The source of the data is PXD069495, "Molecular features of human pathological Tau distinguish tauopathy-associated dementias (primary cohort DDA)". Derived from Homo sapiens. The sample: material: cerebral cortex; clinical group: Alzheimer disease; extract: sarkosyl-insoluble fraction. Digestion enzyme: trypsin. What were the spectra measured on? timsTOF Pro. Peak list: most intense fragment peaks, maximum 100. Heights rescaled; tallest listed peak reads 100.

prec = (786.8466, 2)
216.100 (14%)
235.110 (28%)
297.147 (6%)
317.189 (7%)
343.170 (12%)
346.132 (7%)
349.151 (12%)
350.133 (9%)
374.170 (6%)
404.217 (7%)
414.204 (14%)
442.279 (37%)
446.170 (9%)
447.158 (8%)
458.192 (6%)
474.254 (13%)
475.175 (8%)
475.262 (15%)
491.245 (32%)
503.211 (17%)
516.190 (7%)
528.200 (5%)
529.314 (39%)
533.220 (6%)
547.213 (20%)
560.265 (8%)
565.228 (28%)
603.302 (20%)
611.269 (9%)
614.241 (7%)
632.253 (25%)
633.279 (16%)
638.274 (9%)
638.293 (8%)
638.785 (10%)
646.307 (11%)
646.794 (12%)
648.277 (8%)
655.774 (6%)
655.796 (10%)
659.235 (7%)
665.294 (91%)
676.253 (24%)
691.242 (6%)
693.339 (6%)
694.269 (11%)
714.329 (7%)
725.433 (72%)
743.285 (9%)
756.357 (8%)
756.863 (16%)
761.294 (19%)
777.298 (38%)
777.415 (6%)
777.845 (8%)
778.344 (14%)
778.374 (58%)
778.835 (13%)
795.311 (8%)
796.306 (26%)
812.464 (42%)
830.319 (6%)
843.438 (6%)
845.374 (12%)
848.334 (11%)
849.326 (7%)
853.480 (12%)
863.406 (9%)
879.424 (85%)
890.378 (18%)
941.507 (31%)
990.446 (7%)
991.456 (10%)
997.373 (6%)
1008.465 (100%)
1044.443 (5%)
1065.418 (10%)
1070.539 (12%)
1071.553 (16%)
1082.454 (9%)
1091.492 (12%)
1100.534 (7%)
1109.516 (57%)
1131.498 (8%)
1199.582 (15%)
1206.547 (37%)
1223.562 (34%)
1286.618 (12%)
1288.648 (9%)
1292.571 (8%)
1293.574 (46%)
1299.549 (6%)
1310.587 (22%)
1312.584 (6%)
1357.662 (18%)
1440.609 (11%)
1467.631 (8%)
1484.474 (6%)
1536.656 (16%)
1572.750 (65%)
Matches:
  DFSNTETLC(pam)SEQK (very high)
Modifications: propionamide on C9; Calculated monoisotopic mass: 1571.6774 Da; Precursor error: +0.8 ppm; Matched intensity: 50%; Bond coverage: 9 of 12; Organism: Homo sapiens
Explained peaks: 216.100 -> int(NT), 235.110 -> a2, 349.151 -> int(FSN), 350.133 -> b3, 404.217 -> y3, 446.170 -> b4-H2O, 447.158 -> b4-NH3, 491.245 -> y4, 547.213 -> b5-H2O, 565.228 -> b5, 646.794 -> y11-H2O^2, 655.796 -> y11^2, 665.294 -> y5, 676.253 -> b6-H2O, 694.269 -> b6, 777.298 -> b7-H2O, 777.845 -> parent-H2O^2, 778.344 -> parent-NH3^2, 778.374 -> y6, 795.311 -> b7, 879.424 -> y7, 890.378 -> b8-H2O, 990.446 -> y8-H2O, 1008.465 -> y8, 1065.418 -> b9-NH3, 1082.454 -> b9, 1091.492 -> y9-H2O, 1109.516 -> y9, 1206.547 -> y10-NH3, 1223.562 -> y10, 1292.571 -> y11-H2O, 1293.574 -> y11-NH3, 1310.587 -> y11, 1440.609 -> y12-NH3